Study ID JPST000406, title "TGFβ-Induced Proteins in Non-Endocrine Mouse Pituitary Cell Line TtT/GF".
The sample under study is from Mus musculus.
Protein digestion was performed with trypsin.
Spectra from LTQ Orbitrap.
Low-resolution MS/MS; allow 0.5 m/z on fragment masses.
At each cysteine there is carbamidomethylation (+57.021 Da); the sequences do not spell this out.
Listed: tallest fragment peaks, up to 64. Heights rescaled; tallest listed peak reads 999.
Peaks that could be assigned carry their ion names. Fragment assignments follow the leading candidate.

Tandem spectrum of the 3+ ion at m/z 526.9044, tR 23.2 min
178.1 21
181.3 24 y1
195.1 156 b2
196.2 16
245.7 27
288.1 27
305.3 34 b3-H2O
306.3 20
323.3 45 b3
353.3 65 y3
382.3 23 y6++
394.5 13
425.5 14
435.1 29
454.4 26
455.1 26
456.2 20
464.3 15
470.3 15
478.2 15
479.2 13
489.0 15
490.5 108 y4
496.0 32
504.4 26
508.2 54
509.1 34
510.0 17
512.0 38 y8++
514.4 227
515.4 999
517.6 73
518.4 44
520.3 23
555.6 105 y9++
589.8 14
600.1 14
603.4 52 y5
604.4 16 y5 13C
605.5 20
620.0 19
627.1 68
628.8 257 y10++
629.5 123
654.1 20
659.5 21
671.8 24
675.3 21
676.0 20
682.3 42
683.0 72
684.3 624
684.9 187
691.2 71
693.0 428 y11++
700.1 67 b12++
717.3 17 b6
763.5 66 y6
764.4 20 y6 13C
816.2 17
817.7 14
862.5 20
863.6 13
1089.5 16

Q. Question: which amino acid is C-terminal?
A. Arginine (R).

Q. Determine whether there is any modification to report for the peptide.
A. Yes: a heavy SILAC label on R13.

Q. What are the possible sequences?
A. GHQFSCVCLHGDR(+6.02) (high, 99%)

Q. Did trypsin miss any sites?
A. No missed cleavages.